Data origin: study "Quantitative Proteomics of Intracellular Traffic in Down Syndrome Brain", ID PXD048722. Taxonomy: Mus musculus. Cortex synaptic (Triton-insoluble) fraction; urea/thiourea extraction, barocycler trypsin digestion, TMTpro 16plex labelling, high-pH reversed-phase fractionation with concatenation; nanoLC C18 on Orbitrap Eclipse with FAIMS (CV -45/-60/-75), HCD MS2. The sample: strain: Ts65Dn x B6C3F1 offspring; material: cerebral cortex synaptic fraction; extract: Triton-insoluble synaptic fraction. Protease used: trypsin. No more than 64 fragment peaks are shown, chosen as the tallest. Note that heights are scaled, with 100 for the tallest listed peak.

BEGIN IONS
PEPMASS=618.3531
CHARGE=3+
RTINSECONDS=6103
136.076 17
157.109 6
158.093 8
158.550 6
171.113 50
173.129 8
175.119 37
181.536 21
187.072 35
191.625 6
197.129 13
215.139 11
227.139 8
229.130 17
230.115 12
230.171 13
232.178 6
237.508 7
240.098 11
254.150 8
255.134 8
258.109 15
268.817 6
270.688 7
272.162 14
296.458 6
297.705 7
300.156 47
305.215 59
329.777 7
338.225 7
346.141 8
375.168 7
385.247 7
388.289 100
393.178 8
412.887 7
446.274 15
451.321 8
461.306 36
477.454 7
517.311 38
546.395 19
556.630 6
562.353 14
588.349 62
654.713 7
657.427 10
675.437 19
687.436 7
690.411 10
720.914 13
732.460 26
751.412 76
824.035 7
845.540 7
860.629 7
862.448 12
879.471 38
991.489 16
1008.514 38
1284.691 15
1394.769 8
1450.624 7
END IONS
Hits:
1. LGELK(+304.21)EQYAASLAR (prob. 99%)
Modified residues: a TMTpro tag on K5
Mass error: -0.2 ppm
Matched intensity: 65%
From protein: Microtubule-actin cross-linking factor 1, isoforms 1/2/3/4 (Macf1, Q9QXZ0)
Residues: 3818-3831
Taxon: Mus musculus
Precursor neutral mass: 1852.037 Da
What each peak is:
m/z 136.076: Y immonium
m/z 157.109: y_1-H2O
m/z 158.093: y_1-NH3
m/z 171.113: b_2
m/z 175.119: y_1
m/z 187.072: int(GE)
m/z 229.130: y_2-NH3
m/z 230.115: int(AAS)
m/z 240.098: int(EQ-H2O)
m/z 258.109: int(EQ)
m/z 272.162: a_3
m/z 300.156: b_3
m/z 305.215: intact tag
m/z 393.178: int(YAAS)
m/z 446.274: y_4
m/z 517.311: y_5
m/z 546.395: int(LK(+304.21))
m/z 562.353: int(K(+304.21)E)
m/z 588.349: y_6
m/z 657.427: int(ELK(+304.21)-H2O)
m/z 675.437: int(ELK(+304.21))
m/z 690.411: int(K(+304.21)EQ)
m/z 720.914: y_10 2+
m/z 732.460: int(GELK(+304.21))
m/z 751.412: y_7
m/z 845.540: b_5
m/z 862.448: y_8-NH3
m/z 879.471: y_8
m/z 991.489: y_9-NH3
m/z 1008.514: y_9